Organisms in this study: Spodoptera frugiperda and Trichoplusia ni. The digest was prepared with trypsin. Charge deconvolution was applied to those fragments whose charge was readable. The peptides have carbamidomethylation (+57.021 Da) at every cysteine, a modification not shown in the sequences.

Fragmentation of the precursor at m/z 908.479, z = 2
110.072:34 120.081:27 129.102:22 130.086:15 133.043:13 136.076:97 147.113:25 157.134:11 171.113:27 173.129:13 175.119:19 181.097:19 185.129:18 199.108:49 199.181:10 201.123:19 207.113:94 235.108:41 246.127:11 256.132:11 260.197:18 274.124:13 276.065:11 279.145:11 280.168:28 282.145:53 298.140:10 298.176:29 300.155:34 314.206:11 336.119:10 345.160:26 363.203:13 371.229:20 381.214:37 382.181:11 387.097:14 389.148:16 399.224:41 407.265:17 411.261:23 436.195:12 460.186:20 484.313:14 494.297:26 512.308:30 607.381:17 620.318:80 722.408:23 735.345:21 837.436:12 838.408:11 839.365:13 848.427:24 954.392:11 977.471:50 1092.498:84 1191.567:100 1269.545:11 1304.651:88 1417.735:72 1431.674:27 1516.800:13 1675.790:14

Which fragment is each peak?
175.119 (y1 +R), 436.195 (y3 +CT), 620.318 (y5 +AL), 735.345 (y6 +D), 848.427 (y7 +L), 977.471 (y8 +E), 1092.498 (y9 +D), 1191.567 (y10 +V), 1304.651 (y11 +L), 1417.735 (y12 +L), 1516.800 (y13 +V), 199.108 (b2 +TP), 300.155 (b3 +T), 399.224 (b4 +V), 512.308 (b5 +L), 181.097 (b2-H2O), 282.145 (b3-H2O), 381.214 (b4-H2O), 494.297 (b5-H2O), 607.381 (b6-H2O), 171.113 (a2), 371.229 (a4), 484.313 (a5), 157.134 (AL-CO internal), 173.129 (TV-CO internal), 185.129 (AL internal), 201.123 (TV internal), 246.127 (LC-CO internal), 274.124 (LC internal), 280.168 (PTV-H2O internal), 298.176 (PTV internal), 314.206 (TVL internal), 345.160 (ALC internal), 411.261 (PTVL internal), 460.186 (DALC internal), 133.043 (imm C(cam))

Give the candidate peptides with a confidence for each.
* TPTVLLVDELDALCTR - confident

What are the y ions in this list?
y1, y3, y5, y6, y7, y8, y9, y10, y11, y12 and y13.